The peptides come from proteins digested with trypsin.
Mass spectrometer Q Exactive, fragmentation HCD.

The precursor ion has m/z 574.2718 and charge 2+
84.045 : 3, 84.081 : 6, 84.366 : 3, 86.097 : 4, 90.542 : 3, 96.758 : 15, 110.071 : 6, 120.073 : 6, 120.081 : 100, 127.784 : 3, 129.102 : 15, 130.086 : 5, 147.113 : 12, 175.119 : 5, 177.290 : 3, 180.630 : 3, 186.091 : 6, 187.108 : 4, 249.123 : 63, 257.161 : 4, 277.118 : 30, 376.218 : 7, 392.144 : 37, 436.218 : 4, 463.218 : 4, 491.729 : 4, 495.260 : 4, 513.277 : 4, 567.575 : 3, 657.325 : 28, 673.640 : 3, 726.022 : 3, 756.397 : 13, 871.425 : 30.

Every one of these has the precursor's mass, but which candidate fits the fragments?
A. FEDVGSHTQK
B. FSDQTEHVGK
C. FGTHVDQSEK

A

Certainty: almost certain
Fragment ions:
* 84.045 = imm(E-H2O)
* 84.081 = imm(K-NH3)
* 110.071 = imm(H)
* 120.081 = imm(F)
* 129.102 = y1-H2O
* 130.086 = y1-NH3
* 147.113 = y1
* 249.123 = a2
* 257.161 = y2-H2O
* 277.118 = b2
* 376.218 = y3
* 392.144 = b3
* 436.218 = y8(2+)
* 491.729 = y9-H2O(2+)
* 495.260 = y4-H2O
* 513.277 = y4
* 657.325 = y6
* 756.397 = y7
* 871.425 = y8